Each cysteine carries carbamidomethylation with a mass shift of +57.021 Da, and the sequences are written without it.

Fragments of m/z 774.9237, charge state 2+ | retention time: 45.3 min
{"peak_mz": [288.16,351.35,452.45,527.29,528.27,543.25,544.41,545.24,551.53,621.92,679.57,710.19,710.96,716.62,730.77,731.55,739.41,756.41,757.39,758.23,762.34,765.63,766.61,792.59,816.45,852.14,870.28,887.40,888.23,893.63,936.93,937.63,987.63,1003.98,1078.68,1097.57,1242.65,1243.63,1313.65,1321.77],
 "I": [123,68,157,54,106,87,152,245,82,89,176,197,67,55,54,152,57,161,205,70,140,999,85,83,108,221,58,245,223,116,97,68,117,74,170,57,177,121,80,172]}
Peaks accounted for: 351.35 [y3] | 452.45 [y4] | 528.27 [b5] | 551.53 [y5] | 679.57 [y6] | 716.62 [y13-H2O(2+)] | 739.41 [b7-H2O] | 757.39 [b7] | 758.23 [b7 isotope] | 765.63 [prec-H2O(2+)] | 792.59 [y7] | 870.28 [b8] | 893.63 [y8] | 1078.68 [y10] | 1097.57 [b10] | 1321.77 [y12]
Best match: VQDQGQTLQVTGLR(+6.02)
Posterior probability: 0.99
Also possible: none close
Modified residues: a heavy SILAC label on R14
Calculated monoisotopic mass: 1547.8363 Da
Precursor mass error: -2.2 ppm
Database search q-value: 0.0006
Protein: Aldehyde dehydrogenase family 16 member A1 (Aldh16a1, Q571I9)
Position in protein: 638-651
Order not shown by the fragments: V1-Q2, D3-Q4, G12-R14

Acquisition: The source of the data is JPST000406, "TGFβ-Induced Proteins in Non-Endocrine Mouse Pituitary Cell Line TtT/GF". Sample: Mus musculus. Peptides were produced with trypsin as the protease. Data acquired on LTQ Orbitrap. Expect fragment mass errors of up to 0.5 m/z.